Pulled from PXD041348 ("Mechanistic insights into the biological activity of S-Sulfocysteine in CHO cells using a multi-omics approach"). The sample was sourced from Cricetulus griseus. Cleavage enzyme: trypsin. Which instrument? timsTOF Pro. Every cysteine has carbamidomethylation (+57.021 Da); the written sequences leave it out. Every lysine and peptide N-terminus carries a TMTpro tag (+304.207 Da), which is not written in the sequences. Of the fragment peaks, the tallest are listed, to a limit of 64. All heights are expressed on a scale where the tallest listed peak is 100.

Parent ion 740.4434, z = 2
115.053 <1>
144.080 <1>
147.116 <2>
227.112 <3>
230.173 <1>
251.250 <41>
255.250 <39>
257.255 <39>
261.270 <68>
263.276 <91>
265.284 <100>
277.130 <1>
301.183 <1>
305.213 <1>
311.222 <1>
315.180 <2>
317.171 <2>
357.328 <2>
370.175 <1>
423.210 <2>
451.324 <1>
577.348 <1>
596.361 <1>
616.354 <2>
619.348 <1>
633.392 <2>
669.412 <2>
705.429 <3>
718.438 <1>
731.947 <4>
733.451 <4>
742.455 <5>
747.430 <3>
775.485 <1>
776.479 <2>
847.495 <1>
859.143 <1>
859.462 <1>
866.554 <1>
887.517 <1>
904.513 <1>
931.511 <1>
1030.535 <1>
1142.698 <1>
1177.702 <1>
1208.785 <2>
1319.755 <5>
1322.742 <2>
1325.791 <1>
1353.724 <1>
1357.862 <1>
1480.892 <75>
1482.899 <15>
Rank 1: GTGLNPNAK (probable)
Mass error: +1.4 ppm
Share of listed intensity explained: 2%
Cleavages seen: 3 of 8
Order taken from the database: G1-L4, P6-A8
Marked peaks:
115.053 <1> ?
144.080 <1> ?
147.116 <2> ?
227.112 <3> ?
230.173 <1> ?
251.250 <41> ?
255.250 <39> ?
257.255 <39> ?
261.270 <68> ?
263.276 <91> ?
265.284 <100> ?
277.130 <1> ?
301.183 <1> ?
305.213 <1> tag ion
311.222 <1> ?
315.180 <2> ?
317.171 <2> ?
357.328 <2> ?
370.175 <1> ?
423.210 <2> ?
451.324 <1> y1
577.348 <1> ?
596.361 <1> ?
616.354 <2> ?
619.348 <1> ?
633.392 <2> b4
669.412 <2> ?
705.429 <3> ?
718.438 <1> ?
731.947 <4> ?
733.451 <4> y4
742.455 <5> ?
747.430 <3> b5
775.485 <1> ?
776.479 <2> ?
847.495 <1> y5
859.143 <1> ?
859.462 <1> ?
866.554 <1> ?
887.517 <1> ?
904.513 <1> ?
931.511 <1> ?
1030.535 <1> ?
1142.698 <1> ?
1177.702 <1> ?
1208.785 <2> ?
1319.755 <5> ?
1322.742 <2> ?
1325.791 <1> ?
1353.724 <1> ?
1357.862 <1> ?
1480.892 <75> ?
1482.899 <15> ?